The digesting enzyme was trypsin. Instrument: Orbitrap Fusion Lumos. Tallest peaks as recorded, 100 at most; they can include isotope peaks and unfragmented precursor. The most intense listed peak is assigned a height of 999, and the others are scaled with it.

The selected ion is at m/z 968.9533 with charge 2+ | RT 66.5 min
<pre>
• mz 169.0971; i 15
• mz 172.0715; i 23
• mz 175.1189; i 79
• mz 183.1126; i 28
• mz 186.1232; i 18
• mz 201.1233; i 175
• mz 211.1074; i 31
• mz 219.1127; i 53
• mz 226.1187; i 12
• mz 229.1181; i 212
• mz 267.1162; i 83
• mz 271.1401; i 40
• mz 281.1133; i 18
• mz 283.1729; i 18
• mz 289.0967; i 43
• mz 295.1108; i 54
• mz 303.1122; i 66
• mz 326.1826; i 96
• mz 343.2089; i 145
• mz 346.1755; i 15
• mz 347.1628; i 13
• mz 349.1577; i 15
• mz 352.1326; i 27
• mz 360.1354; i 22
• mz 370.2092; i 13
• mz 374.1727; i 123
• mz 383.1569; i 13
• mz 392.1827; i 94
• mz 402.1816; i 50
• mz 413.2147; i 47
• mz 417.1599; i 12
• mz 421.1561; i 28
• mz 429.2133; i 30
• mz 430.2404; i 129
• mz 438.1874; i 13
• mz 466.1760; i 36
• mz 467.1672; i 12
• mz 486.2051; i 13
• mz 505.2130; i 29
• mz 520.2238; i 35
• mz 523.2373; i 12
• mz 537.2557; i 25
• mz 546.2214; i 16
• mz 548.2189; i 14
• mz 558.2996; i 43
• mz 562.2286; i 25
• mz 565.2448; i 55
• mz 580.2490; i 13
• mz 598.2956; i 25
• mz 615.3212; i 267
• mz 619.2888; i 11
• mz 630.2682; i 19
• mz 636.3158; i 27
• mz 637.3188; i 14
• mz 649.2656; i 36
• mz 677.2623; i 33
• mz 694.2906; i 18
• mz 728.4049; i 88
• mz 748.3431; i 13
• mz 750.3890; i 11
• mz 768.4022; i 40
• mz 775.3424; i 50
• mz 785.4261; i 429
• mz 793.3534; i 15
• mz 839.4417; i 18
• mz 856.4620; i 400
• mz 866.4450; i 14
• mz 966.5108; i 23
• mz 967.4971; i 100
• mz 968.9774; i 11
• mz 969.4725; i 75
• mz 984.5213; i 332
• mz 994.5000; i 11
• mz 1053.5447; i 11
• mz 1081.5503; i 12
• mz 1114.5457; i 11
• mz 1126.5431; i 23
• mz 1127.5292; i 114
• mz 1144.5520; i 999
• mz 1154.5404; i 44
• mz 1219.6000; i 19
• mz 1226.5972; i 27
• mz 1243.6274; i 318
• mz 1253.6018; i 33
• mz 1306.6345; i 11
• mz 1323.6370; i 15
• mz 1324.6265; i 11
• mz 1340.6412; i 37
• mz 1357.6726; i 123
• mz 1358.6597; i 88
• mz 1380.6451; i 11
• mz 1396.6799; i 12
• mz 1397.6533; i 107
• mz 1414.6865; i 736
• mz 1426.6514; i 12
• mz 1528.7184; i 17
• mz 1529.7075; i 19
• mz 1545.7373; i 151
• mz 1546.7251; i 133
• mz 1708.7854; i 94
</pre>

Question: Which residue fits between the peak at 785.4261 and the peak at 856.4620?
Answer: Observed 71.0359, residue mass 71.0371, matched to alanine (A).

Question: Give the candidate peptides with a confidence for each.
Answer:
* EVYMGNVC(cam)QAGLGQSPAR [0.99]

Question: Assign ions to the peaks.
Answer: 175.1189 = y1, 343.2089 = y3, 430.2404 = y4, 558.2996 = y5, 615.3212 = y6, 728.4049 = y7, 785.4261 = y8, 856.4620 = y9, 984.5213 = y10, 1144.5520 = y11, 1243.6274 = y12, 1357.6726 = y13, 1414.6865 = y14, 1545.7373 = y15, 1708.7854 = y16, 229.1181 = b2, 392.1827 = b3, 580.2490 = b5, 694.2906 = b6, 793.3534 = b7, 326.1826 = y3-NH3, 413.2147 = y4-NH3, 598.2956 = y6-NH3, 768.4022 = y8-NH3, 839.4417 = y9-NH3, 966.5108 = y10-H2O, 1126.5431 = y11-H2O, 1127.5292 = y11-NH3, 1226.5972 = y12-NH3, 1340.6412 = y13-NH3, 1396.6799 = y14-H2O, 1397.6533 = y14-NH3, 211.1074 = b2-H2O, 374.1727 = b3-H2O, 505.2130 = b4-H2O, 562.2286 = b5-H2O, 677.2623 = b6-NH3, 775.3424 = b7-H2O, 201.1233 = a2, 169.0971 = int(PA), 172.0715 = int(GN), 267.1162 = int(YM-CO), 271.1401 = int(GNV), 289.0967 = int(C(cam)Q), 295.1108 = int(YM), 303.1122 = int(MGN), 352.1326 = int(YMG), 360.1354 = int(C(cam)QA), 370.2092 = int(QAGL), 402.1816 = int(MGNV), 466.1760 = int(YMGN)

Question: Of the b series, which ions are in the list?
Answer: b2, b3, b5, b6 and b7.

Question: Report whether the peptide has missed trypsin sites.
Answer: No.

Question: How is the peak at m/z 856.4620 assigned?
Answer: For m/z 856.4620, the assignment is y9: the last 9 residues (AGLGQSPAR), charge 1+.

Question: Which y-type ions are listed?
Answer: y1, y3, y4, y5, y6, y7, y8, y9, y10, y11, y12, y13, y14, y15 and y16.